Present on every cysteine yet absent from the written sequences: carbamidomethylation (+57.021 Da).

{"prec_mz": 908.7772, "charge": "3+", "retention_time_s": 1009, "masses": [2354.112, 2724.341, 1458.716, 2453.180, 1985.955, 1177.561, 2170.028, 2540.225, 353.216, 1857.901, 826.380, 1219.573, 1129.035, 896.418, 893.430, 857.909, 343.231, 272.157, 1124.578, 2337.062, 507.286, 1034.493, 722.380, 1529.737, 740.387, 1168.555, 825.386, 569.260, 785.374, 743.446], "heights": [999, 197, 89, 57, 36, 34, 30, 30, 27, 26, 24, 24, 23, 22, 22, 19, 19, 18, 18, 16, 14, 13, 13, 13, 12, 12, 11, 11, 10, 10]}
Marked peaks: 1034.49 is y9; 1219.57 is y12; 1458.72 is y15; 1529.74 is y16; 857.91 is y19^2; 893.43 is y20^2; 2170.03 is y26; 1129.04 is y27^2; 2354.11 is y28; 1177.56 is y28^2; 2453.18 is y29; 2540.23 is y30; 272.16 is b3; 740.39 is b9; 2337.06 is y28-NH3; 1168.56 is y28-H2O^2; 353.22 is b4-H2O; 722.38 is b9-H2O; 2724.34 is precursor
Peptide: LASVPSGGAGAAAGGAAPAAGGAAEETKAEEK (confidence 0.90)
Formula: C113H186N34O44 | Error: -9.7 ppm | Protein's organism: Periconia digitata | Residues the ladder does not order: L1-A2, G7-A9, G10-A12, G14-A16, P18-A20, G21-A23, A24-K32

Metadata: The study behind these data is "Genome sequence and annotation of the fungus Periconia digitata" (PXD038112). Taxon: Periconia digitata. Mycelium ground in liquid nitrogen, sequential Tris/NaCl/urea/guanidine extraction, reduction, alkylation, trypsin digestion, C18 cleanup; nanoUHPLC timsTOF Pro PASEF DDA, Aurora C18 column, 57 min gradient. Proteolytic enzyme: trypsin. Measurements were performed with timsTOF Pro as the instrument.